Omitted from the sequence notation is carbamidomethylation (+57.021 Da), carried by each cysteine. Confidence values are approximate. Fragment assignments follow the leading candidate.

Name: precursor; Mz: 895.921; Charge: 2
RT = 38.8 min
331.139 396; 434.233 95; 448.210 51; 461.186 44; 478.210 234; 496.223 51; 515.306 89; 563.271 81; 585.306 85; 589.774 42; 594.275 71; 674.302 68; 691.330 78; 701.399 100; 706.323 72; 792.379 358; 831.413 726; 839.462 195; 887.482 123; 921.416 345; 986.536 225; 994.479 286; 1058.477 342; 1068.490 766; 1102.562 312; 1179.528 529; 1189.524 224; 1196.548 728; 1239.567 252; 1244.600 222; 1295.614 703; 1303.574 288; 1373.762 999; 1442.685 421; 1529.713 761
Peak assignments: y5 (563.27); y6 (691.33); y7 (792.38); y8 (921.42); y9 (1068.49); y10 (1196.55); y11 (1295.61); y12 (1442.69); y13 (1529.71); b4 (496.22); y6-NH3 (674.30); y10-NH3 (1179.53); y10-H2O²⁺ (589.77); b3-H2O (331.14); b4-H2O (478.21); b6-NH3 (706.32)
Match: NFSFVQFETQEDATK
P(correct): 99%
Modifications: none; Molecular formula: C80H115N19O28; Share of listed intensity explained: 54%; Bond coverage: 9 of 14; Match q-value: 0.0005

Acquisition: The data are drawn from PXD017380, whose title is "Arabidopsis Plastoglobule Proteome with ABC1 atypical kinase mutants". In terms of species, the sample is from Arabidopsis thaliana. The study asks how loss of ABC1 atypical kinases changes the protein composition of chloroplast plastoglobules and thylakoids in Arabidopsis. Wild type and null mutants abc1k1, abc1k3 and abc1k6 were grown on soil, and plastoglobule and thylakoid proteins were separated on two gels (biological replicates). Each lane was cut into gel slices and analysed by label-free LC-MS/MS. The sample: strain: Col-0; time: 2.5 weeks growth; medium: soil, 16 hour photoperiod. The digest was prepared with trypsin. Acquisition instrument: Q Exactive.